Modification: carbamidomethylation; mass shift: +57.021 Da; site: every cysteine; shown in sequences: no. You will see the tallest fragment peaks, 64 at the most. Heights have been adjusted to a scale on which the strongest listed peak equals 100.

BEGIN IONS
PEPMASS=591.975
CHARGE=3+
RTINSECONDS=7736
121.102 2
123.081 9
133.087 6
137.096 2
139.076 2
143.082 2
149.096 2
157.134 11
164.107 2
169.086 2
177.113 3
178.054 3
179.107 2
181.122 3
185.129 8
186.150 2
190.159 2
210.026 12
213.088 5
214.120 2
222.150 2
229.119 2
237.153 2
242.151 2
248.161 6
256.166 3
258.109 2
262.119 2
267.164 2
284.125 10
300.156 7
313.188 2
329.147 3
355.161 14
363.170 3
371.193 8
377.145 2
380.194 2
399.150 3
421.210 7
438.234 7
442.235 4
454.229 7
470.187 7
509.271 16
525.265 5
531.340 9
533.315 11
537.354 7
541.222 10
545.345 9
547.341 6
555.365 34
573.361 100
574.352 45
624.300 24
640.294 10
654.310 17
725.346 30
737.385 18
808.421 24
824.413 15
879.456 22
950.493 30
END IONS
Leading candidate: ALADPDAAVAAALDAW[Trp->Kynurenin]TK
Est. probability: 0.90
Mods: oxidation to kynurenine on W16; Chemical formula: C78H124N20O27; Share of listed intensity explained: 48%; Precursor neutral mass: 1772.903 Da; Stretches of unproven order: A1-L2, P5-A7, T17-K18
Fragment annotation:
157.13,a2
185.13,b2
214.12,int AAA
242.15,int AAV
248.16,y2
256.17,b3
258.11,int DAA
284.13,int ADP
300.16,int LAD
313.19,int AAVA
355.16,int PDAA
371.19,b4
377.15,int DAW[Trp->Kynurenin]
399.15,int ADPD
421.21,y3-NH3
438.23,y3
454.23,int PDAAV
509.27,y4
525.27,int PDAAVA
624.30,y5
654.31,b7
725.35,b8
737.39,y6
808.42,y7
824.41,b9
879.46,y8
950.49,y9

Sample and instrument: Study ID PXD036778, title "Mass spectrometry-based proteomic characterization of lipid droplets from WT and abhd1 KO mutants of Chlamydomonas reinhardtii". Species sampled: Chlamydomonas reinhardtii. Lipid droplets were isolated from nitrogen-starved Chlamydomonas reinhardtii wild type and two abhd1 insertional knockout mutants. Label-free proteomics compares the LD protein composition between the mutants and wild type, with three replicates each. Conditions of this sample: material: isolated lipid droplets; treatment: nitrogen starvation; genotype: abhd1-2 knockout. Protease used: trypsin. Measurements were performed with Q Exactive HF as the instrument.